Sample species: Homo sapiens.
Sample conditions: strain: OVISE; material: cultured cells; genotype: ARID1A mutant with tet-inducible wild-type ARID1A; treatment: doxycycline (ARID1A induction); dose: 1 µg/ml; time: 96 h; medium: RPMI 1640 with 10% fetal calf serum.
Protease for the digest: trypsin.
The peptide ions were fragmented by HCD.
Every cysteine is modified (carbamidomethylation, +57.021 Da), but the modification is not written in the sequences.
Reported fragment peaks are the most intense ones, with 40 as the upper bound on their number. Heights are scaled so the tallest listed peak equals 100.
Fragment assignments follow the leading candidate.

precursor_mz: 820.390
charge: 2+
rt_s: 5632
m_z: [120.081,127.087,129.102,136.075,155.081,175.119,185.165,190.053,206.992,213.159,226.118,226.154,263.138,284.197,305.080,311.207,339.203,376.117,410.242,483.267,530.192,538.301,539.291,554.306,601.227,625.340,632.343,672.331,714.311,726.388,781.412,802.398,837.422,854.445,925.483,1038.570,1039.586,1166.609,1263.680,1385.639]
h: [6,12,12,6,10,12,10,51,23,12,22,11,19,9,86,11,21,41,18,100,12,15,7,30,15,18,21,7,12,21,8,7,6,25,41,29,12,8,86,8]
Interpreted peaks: internal PG-CO 127.09; internal PG 155.08; y1+ 175.12; internal APG 226.12; internal PGAL 339.20; internal PGALA 410.24; y5+ 483.27; internal PGALAQ 538.30; y6+ 554.31; y7+ 625.34; y14++ 632.34; y8+ 726.39; y9-NH3+ 837.42; y9+ 854.45; y10+ 925.48; y11+ 1038.57; y14+ 1263.68
Ranked matches:
1. [Carbamyl]-M[Oxidation]DAPGALAQTAAPGPGR, probability 0.99
Modified residues: carbamylation on the N-terminus and oxidation on M1 | Molecular formula: C67H110N22O24S | Monoisotopic mass: 1638.7784 Da | Explained intensity: 55% | Bond coverage: 9 of 16 | Protein's organism: Homo sapiens | Observed mass: 1638.765 Da